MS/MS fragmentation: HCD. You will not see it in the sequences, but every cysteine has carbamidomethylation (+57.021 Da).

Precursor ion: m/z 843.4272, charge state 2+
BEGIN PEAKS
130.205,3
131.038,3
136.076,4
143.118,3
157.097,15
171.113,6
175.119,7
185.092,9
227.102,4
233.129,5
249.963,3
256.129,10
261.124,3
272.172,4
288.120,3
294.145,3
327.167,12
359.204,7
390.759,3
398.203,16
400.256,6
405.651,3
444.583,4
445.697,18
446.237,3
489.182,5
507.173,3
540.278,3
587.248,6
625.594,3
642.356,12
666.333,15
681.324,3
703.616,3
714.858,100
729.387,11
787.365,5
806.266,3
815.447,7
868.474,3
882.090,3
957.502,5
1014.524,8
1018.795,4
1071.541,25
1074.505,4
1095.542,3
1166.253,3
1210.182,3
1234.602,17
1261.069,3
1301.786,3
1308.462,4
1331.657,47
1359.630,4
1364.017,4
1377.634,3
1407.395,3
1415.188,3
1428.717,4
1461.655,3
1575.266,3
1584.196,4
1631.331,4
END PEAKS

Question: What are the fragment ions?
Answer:
175.119: y1 +R
359.204: y3 +PS
446.237: y4 +S
642.356: y6 +PV
729.387: y7 +S
957.502: y9 +DI
1014.524: y10 +G
1071.541: y11 +G
1234.602: y12 +Y
1331.657: y13 +P
666.333: y13++
1428.717: y14 +P
714.858: y14++
171.113: b2 +AV
143.118: a2
157.097: internal SP-CO
185.092: internal SP
233.129: internal PY-CO
261.124: internal PY
587.248: internal PPYGGD
136.076: imm. Y

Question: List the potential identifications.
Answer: AVSPPYGGDISPVSPSR
Confidence in the match: 0.99

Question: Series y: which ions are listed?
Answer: y1, y3, y4, y6, y7, y9, y10, y11, y12, y13 and y14.

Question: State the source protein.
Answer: Synaptopodin (SYNPO, Q8N3V7), residues 880 to 896.